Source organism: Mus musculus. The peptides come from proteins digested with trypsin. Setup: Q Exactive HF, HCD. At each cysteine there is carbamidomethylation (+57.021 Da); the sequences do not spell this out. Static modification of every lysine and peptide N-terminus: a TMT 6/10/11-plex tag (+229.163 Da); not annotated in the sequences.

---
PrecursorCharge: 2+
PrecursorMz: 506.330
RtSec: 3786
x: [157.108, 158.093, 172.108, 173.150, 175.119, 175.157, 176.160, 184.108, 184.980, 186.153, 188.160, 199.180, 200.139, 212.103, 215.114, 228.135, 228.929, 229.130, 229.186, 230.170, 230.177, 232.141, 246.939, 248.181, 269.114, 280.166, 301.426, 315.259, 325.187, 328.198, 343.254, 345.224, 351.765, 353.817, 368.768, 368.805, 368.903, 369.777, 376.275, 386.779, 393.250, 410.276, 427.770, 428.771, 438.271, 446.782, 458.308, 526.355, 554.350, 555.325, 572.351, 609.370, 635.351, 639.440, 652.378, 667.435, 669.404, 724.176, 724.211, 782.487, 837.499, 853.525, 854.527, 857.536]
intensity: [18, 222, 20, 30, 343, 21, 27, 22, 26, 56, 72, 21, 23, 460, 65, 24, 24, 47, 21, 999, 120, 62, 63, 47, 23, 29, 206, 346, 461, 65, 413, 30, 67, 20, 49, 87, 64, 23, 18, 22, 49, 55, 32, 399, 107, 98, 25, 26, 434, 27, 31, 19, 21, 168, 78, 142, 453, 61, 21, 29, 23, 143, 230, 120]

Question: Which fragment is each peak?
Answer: y1 175.12, y2 232.14, y3 345.22, y4 458.31, y5 572.35, y6 669.40, b1 343.25, b3 554.35, b4 667.44, y1-H2O 157.11, y1-NH3 158.09, y2-NH3 215.11, y3-NH3 328.20, y5-NH3 555.33, y6-NH3 652.38, a1 315.26, a3 526.36, a4 639.44, int(PNL) 325.19, int(PNLL) 438.27, whole tag 230.17

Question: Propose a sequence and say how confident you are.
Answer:
  LPNLLGR: very high, 99%

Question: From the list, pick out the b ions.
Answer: b1, b3 and b4.

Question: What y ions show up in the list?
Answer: y1, y2, y3, y4, y5 and y6.